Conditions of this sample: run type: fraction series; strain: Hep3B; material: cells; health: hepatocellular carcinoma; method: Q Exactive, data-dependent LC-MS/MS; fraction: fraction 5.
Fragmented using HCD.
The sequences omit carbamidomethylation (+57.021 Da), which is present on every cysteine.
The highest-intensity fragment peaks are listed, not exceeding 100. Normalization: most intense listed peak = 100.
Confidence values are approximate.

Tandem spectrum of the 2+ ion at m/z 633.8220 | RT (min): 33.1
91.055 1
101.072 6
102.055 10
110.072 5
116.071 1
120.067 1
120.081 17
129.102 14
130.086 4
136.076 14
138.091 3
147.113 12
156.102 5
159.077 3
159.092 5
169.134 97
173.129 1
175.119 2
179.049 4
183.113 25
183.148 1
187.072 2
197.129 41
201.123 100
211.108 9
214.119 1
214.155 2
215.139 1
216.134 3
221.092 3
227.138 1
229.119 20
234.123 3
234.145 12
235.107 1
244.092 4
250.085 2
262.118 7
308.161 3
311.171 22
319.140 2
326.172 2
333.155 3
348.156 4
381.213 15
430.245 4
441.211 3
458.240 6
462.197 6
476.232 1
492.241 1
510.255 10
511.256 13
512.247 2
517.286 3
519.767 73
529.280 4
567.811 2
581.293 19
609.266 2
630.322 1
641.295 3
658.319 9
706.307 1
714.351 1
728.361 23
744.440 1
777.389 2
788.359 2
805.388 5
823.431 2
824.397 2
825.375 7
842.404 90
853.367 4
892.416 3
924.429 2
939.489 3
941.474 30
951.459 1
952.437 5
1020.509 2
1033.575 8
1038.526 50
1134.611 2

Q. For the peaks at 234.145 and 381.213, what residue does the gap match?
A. The gap equals 147.068 and corresponds to phenylalanine (F), which has a residue mass of 147.068.

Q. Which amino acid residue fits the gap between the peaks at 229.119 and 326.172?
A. A difference of 97.053 is observed; it matches proline (P), residue mass 97.053.

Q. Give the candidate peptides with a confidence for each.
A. EVPVNFAEFSK
Match probability: 99%

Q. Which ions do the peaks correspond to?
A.
y1 147.113
y2 234.145
y3 381.213
y4 510.255
y5 581.293
y6 728.361
y7 842.404
y8 941.474
y9 1038.526
y9++ 519.767
b2 229.119
b3 326.172
y1-H2O 129.102
y1-NH3 130.086
y2-H2O 216.134
y4-H2O 492.241
y7-H2O 824.397
y7-NH3 825.375
y9-H2O 1020.509
y9-NH3++ 511.256
b2-H2O 211.108
b3-H2O 308.161
a1 102.055
a2 201.123
int(VP-CO) 169.134
int(VP) 197.129
int(VN) 214.119
int(NF-CO) 234.123
int(FS) 235.107
int(NF) 262.118
int(PVN) 311.171
int(NFA) 333.155
int(FAE) 348.156
int(PVNF) 458.240
int(NFAE) 462.197
int(PVNFA) 529.280
int(PVNFAE) 658.319
immonium F 120.081

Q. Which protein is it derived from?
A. High mobility group protein B3 (HMGB3, O15347), residues 33 to 43.

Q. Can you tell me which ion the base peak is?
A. m/z 201.123, ion a2, the first 2 residues (EV), charge 1+, minus CO.

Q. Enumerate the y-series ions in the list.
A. y1, y2, y3, y4, y5, y6, y7, y8 and y9.

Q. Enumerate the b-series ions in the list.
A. b2 and b3.